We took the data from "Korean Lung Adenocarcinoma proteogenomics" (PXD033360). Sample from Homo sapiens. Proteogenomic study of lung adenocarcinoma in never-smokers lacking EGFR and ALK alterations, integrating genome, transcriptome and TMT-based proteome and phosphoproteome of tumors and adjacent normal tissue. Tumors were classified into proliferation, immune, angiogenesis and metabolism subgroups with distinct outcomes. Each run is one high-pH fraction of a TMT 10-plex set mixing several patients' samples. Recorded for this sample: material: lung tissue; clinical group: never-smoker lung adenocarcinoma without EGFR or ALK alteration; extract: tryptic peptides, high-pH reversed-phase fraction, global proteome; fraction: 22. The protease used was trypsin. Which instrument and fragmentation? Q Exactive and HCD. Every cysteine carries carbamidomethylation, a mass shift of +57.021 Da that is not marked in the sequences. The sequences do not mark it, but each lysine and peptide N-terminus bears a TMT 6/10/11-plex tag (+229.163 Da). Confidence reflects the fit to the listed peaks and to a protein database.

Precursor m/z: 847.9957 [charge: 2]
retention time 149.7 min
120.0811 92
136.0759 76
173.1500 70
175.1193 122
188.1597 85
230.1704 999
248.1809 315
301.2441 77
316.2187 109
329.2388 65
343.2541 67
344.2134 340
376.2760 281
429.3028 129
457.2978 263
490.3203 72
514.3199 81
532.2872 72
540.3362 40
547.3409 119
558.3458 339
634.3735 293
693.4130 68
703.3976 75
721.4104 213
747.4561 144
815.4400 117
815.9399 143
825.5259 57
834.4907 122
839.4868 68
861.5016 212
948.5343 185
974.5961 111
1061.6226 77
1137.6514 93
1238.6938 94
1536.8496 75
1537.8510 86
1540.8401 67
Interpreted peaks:
intact tag	230.17
b1	344.21
b3	558.35
y4	634.37
y1	376.28
b2	457.30
b4	721.41
y6	861.50
b6	948.53
y5	747.46
a2	429.30
b5	834.49
y3	547.34
a1	316.22
y9	1238.69
y8	1137.65
b7	1061.62
immonium Y	136.08
b4-H2O	703.40
y2	490.32
a4	693.41
p-NH3(2+)	839.49
b3-H2O	540.34
ID: NLTYLNLSGNK
Posterior probability: 99%
Mods: only the fixed ones; Backbone bonds with an ion: 10 of 10; Protein: Acidic leucine-rich nuclear phosphoprotein 32 family member E (ANP32E, Q9BTT0); Organism: Homo sapiens; Peptide ends: one end was not made by the enzyme; Residues whose order the peaks leave open: none